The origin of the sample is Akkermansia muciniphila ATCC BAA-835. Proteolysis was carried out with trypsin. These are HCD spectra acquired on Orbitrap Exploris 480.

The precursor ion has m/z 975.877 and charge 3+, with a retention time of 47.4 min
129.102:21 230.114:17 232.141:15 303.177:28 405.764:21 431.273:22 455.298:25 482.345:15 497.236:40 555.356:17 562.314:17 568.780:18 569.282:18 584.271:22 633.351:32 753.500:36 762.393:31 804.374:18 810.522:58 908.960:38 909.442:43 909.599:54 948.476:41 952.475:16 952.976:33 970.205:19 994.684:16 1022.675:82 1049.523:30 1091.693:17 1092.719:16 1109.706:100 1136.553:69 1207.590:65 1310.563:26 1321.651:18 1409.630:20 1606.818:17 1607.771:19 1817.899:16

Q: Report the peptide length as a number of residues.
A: Number of residues: 28.

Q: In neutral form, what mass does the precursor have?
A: Evaluating 3 × (m/z − 1.00728) gives 2924.609 Da.

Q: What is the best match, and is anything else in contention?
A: {"RIVITGIGVISPLGNDLASTWEAMKAGR": "99%"}

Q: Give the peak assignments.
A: 232.141 is y(2); 303.177 is y(3); 405.764 is b(8) 2+; 431.273 is y(4); 455.298 is b(9) 2+; 482.345 is b(4); 497.236 is int. PLGND; 555.356 is b(11) 2+; 562.314 is y(5); 568.780 is y(10) 2+; 569.282 is y(10) 2+ isotope; 633.351 is y(6); 753.500 is b(7); 762.393 is y(7); 810.522 is b(8); 908.960 is y(17) 2+; 948.476 is y(8); 952.475 is y(18) 2+; 952.976 is y(18) 2+ isotope; 970.205 is precursor-NH3 3+; 994.684 is a(10); 1022.675 is b(10); 1049.523 is y(9); 1091.693 is b(11)-H2O; 1109.706 is b(11); 1136.553 is y(10); 1207.590 is y(11)

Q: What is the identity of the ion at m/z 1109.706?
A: It is b(11) at m/z 1109.706: the first 11 residues (RIVITGIGVIS), charge 1+.

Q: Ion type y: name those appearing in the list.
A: y2, y3, y4, y5, y6, y7, y8, y9, y10, y11, y17 and y18.

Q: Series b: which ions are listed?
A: b4, b7, b8, b9, b10 and b11.